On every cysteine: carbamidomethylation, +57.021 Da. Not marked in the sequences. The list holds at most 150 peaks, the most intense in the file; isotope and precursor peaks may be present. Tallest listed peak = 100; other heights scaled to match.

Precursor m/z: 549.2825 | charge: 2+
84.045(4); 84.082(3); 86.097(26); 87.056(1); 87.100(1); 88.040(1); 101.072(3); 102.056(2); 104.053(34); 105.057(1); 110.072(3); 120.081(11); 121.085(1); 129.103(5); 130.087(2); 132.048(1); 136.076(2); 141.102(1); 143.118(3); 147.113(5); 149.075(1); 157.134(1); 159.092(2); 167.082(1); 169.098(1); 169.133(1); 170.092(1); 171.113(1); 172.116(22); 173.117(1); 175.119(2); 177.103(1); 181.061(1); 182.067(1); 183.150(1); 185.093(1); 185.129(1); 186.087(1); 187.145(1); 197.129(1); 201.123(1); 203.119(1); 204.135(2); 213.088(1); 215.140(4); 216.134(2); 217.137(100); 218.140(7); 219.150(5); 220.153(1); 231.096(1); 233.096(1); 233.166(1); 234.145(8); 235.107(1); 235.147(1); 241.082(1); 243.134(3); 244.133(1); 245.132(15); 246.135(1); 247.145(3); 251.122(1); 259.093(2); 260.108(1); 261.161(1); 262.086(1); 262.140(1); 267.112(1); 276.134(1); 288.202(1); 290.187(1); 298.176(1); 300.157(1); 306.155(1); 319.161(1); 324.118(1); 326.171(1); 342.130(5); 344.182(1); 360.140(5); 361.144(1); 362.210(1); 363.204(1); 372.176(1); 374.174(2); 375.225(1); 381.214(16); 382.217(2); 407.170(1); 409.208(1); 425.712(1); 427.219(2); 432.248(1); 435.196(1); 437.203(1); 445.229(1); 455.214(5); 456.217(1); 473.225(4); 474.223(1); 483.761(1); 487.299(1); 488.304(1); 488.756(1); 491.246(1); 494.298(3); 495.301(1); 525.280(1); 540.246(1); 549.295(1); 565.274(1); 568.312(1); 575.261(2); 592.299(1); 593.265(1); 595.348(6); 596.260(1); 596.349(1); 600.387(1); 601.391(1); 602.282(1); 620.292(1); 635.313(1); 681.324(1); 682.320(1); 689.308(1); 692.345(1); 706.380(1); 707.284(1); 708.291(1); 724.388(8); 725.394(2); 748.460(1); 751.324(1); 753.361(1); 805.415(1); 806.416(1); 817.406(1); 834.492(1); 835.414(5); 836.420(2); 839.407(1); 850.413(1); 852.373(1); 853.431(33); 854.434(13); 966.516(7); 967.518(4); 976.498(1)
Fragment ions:
immonium E-H2O	84.045
immonium K-NH3	84.082
immonium L/I	86.097
immonium L/I isotope	87.100
immonium E	102.056
immonium M	104.053
immonium M isotope	105.057
immonium F	120.081
immonium F isotope	121.085
y(1)-H2O	129.103
y(1)-NH3	130.087
y(1)	147.113
int TI-CO	187.145
int TI-H2O	197.129
int ET-H2O	213.088
int TI	215.140
y(2)-H2O	216.134
a(2)	217.137
a(2) isotope	218.140
int ET	231.096
int IF-CO	233.166
y(2)	234.145
int FS	235.107
y(2) isotope	235.147
int EE-H2O	241.082
int IE	243.134
int IE isotope	244.133
b(2)	245.132
b(2) isotope	246.135
int EE	259.093
int IF	261.161
y(5) 2+	298.176
int ETI-H2O	326.171
int EET-H2O	342.130
int ETI	344.182
int EET	360.140
int EET isotope	361.144
int TIF	362.210
y(3)-H2O	363.204
int IEE	372.176
b(3)	374.174
y(3)	381.214
y(3) isotope	382.217
y(7) 2+	427.219
int IEET	473.225
int IEET isotope	474.223
y(8) 2+	483.761
int ETIF	491.246
y(4)	494.298
y(4) isotope	495.301
y(5)	595.348
y(5) isotope	596.349
y(6)-H2O	706.380
y(6)	724.388
y(6) isotope	725.394
y(7)-H2O	835.414
y(7)-H2O isotope	836.420
y(7)	853.431
y(7) isotope	854.434
y(8)	966.516
y(8) isotope	967.518
Proposed sequence: MIEETIFSK
Estimated confidence: confident
Elemental formula: C49H80N10O16S
Mass error: +2.7 ppm
Explained intensity: 77%
Bond coverage: 8 of 8
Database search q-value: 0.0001
Neutral mass: 1096.550 Da

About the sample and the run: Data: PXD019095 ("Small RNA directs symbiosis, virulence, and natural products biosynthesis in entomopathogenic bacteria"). This sample is of Photorhabdus laumondii origin. Digestion was done with trypsin. Instrument: Q Exactive.